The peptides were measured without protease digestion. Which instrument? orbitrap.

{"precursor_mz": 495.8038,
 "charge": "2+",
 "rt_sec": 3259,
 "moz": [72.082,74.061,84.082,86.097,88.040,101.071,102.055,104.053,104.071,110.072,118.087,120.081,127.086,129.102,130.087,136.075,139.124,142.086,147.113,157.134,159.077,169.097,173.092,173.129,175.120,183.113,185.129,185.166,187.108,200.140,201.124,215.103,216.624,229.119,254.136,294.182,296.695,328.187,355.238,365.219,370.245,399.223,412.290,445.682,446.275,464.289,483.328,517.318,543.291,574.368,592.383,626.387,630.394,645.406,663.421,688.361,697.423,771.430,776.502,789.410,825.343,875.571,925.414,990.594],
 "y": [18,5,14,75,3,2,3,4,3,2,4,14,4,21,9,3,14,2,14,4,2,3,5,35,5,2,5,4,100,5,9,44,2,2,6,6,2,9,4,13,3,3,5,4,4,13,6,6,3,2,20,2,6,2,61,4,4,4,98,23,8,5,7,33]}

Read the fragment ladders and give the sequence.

The uncharged mass of the precursor at m/z 495.8038 (2+) is 989.593 Da.

y series from the C-terminal end, starting value H2O + H+ (19.018):
y1 147.113: +128.095 = K
y2 294.182: +147.069 = F
y3 365.219: +71.037 = A
y4 464.289: +99.070 = V
y5 592.383: +128.094 = K
y6 663.421: +71.038 = A
y7 776.502: +113.081 = L/I
y8 875.571: +99.069 = V
The whole peptide (MH+) lies 115.03 above the last y ion, matching D

b ions: N-terminus first, starting mass one proton (1.007):
b2 215.103: +214.096 = a gap, perhaps D + V
b3 328.187: +113.084 = L/I
b4 399.223: +71.036 = A
b6 626.387: +227.164 = a gap, perhaps K + V
b7 697.423: +71.036 = A
Interval from the last b ion to the full peptide (MH+ less H2O): 275.17 = a gap, perhaps F + K

The peptide assignment is DVIAKVAFK, for which the calculated mass is 989.591 Da. The masses do not tell L from I, so that choice is not read from the ladders.

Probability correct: 99%
Identified fragments:
m/z 72.082: immonium V
m/z 84.082: immonium K-NH3
m/z 86.097: immonium L/I
m/z 88.040: a1
m/z 120.081: immonium F
m/z 129.102: y1-H2O
m/z 130.087: y1-NH3
m/z 147.113: y1
m/z 157.134: int IA-CO
m/z 185.129: int IA
m/z 187.108: a2
m/z 200.140: int AK
m/z 215.103: b2
m/z 294.182: y2
m/z 296.695: y5²⁺
m/z 328.187: b3
m/z 365.219: y3
m/z 370.245: int AKVA
m/z 399.223: b4
m/z 412.290: int VIAK
m/z 446.275: y4-H2O
m/z 464.289: y4
m/z 592.383: y5
m/z 626.387: b6
m/z 663.421: y6
m/z 697.423: b7
m/z 776.502: y7
m/z 875.571: y8
m/z 990.594: precursor